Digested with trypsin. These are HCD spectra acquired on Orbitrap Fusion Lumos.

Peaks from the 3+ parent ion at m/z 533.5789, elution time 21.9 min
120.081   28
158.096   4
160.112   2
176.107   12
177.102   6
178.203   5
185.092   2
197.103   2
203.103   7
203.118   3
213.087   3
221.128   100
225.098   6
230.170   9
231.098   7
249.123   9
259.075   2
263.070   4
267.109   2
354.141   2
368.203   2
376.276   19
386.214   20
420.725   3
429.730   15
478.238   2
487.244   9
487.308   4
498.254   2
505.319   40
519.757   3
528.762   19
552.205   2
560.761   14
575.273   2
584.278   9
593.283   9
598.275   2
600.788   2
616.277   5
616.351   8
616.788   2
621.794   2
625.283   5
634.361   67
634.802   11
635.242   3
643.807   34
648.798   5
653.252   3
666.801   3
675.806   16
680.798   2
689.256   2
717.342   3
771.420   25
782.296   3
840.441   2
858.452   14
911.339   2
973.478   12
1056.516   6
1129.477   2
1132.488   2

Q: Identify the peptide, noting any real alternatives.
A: TFTEM(ox)DSHEEK(tmt) - 99%

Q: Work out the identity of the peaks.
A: {"376.276": "y1", "505.319": "y2", "634.361": "y3", "771.420": "y4", "386.214": "y4++", "858.452": "y5", "429.730": "y5++", "973.478": "y6", "487.244": "y6++", "560.761": "y7++", "625.283": "y8++", "675.806": "y9++", "249.123": "b2", "487.308": "y2-H2O", "616.351": "y3-H2O", "840.441": "y5-H2O", "420.725": "y5-H2O++", "478.238": "y6-H2O++", "1056.516": "y7-CH4SO", "528.762": "y7-CH4SO++", "593.283": "y8-CH4SO++", "616.277": "y8-H2O++", "643.807": "y9-CH4SO++", "666.801": "y9-H2O++", "221.128": "a2", "197.103": "int. SH-CO", "203.103": "int. TE-CO", "213.087": "int. TE-H2O", "225.098": "int. SH", "231.098": "int. TE", "263.070": "int. M(ox)D", "267.109": "int. HE", "354.141": "int. SHE", "120.081": "imm F", "230.170": "intact tag"}

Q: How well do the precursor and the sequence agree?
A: theoretical_mz=533.5784; error=+1.0 ppm.

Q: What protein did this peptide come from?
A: Coatomer subunit delta (Arcn1, Q5XJY5), residues 132 to 142.

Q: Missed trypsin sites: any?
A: Zero missed sites.

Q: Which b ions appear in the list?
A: b2.